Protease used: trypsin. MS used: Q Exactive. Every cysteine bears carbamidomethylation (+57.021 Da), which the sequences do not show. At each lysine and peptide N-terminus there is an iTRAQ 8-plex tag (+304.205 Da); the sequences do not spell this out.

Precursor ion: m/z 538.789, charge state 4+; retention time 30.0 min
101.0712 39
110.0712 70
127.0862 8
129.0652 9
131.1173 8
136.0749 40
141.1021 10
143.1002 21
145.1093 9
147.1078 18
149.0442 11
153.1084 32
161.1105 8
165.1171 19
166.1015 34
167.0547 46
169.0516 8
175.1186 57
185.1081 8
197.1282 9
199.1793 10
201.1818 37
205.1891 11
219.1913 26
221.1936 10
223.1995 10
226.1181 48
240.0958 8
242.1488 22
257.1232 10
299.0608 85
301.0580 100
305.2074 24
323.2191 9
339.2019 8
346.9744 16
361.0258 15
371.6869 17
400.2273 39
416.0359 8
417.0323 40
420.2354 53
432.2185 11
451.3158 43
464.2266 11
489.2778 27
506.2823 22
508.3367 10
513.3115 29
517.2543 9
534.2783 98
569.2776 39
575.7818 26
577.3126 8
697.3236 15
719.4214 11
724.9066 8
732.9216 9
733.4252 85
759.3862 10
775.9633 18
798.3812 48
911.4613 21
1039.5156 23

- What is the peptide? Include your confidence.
  DNPQLLQQITQHQER (confidence 99%)

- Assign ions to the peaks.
  534.2783 b2+ | 110.0712 imm(H) | 175.1186 y1+ | 420.2354 b1+ | 798.3812 y6+ | 569.2776 y4+ | 101.0712 imm(Q) | 575.7818 y9-NH3++ | 305.2074 tag ion | 1039.5156 y8+ | 506.2823 a2+ | 911.4613 y7+ | 697.3236 y5+ | 432.2185 y3+ | 759.3862 b4+ | 517.2543 b2-NH3+ | 339.2019 int(PQL)

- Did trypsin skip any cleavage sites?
  None present.

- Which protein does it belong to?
  Calreticulin (A0A3T0QHM0), residues 1120 to 1134.